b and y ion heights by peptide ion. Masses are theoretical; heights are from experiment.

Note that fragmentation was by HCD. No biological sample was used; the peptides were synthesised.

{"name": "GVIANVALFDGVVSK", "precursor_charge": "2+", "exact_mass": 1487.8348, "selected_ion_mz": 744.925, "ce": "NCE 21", "mz_array": [147.113, 157.097, 234.145, 270.181, 333.213, 341.218, 432.282, 455.261, 489.303, 554.330, 574.819, 604.330, 610.338, 625.367, 666.880, 716.414, 738.451, 751.398, 864.483, 885.519, 935.520, 1000.546, 1034.588, 1057.568, 1148.631, 1156.636, 1219.668, 1255.704, 1332.752, 1342.737], "intensity_array": [33, 32, 156, 258, 152, 172, 22, 108, 85, 333, 12, 149, 34, 95, 142, 7, 120, 385, 339, 56, 1000, 31, 180, 11, 282, 55, 216, 50, 25, 16], "label": ["y1", "b2", "y2", "b3", "y3", "b4", "y4", "b5", "y5", "b6", "y11 2+", "y6", "y12 2+", "b7", "y13 2+", "y14 2+", "b8", "y7", "y8", "b9", "y9", "b10", "y10", "b11", "y11", "b12", "y12", "b13", "y13", "b14"]}

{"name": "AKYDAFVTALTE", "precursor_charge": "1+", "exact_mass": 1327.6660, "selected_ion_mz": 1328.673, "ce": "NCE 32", "mz_array": [200.139, 478.230, 549.267, 696.335, 795.404, 896.451, 967.488, 1080.572], "intensity_array": [192, 258, 415, 1000, 1000, 615, 694, 596], "label": ["b2", "b4", "b5", "b6", "b7", "b8", "b9", "b10"]}

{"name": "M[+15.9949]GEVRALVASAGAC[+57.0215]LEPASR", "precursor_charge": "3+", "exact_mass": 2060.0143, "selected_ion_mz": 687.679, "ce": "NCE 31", "mz_array": [175.119, 205.064, 215.624, 262.151, 295.142, 330.660, 333.188, 334.107, 387.202, 416.703, 430.241, 433.175, 436.737, 452.221, 472.255, 515.771, 551.290, 559.283, 579.800, 589.276, 615.319, 660.313, 672.367, 695.334, 773.397, 814.930, 832.398, 864.465, 872.466, 903.435, 943.503, 957.497, 960.457, 1030.535, 1031.494, 1101.572, 1118.526, 1158.594, 1189.563, 1229.631, 1288.631, 1389.661], "intensity_array": [109, 35, 40, 28, 13, 57, 30, 38, 133, 133, 1000, 13, 228, 20, 184, 129, 42, 528, 197, 24, 36, 70, 507, 22, 260, 11, 584, 24, 242, 179, 216, 16, 510, 97, 133, 115, 101, 74, 58, 107, 12, 15], "label": ["y1", "b2", "y4 2+", "y2", "b5 2+", "b6 2+", "y3", "b3", "b7 2+", "y7 2+", "y4", "b4", "b8 2+", "y8 2+", "b9 2+", "b10 2+", "b11 2+", "y5", "b12 2+", "b5", "b13 2+", "b6", "y6", "b14 2+", "b7", "y16 2+", "y7", "y17 2+", "b8", "y8", "b9", "y19 2+", "y9", "b10", "y10", "b11", "y11", "b12", "y12", "b13", "y13", "b14"]}

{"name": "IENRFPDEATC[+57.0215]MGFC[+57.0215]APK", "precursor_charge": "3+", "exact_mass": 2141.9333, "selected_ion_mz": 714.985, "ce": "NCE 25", "mz_array": [147.113, 243.134, 244.166, 315.203, 475.233, 485.701, 501.238, 536.225, 536.757, 587.280, 622.302, 660.346, 667.296, 679.323, 761.327, 810.364, 872.426, 950.911, 970.394, 1001.469, 1015.432, 1071.442, 1072.506, 1142.479, 1173.553], "intensity_array": [47, 89, 205, 34, 58, 183, 149, 200, 150, 189, 144, 141, 130, 1000, 38, 549, 94, 190, 429, 324, 145, 237, 291, 47, 150], "label": ["y1", "b2", "y2", "y3", "y4", "y8 2+", "b8 2+", "y9 2+", "b9 2+", "b10 2+", "y5", "b5", "b11 2+", "y6", "b13 2+", "y7", "b7", "y16 2+", "y8", "b8", "y17 2+", "y9", "b9", "y10", "b10"]}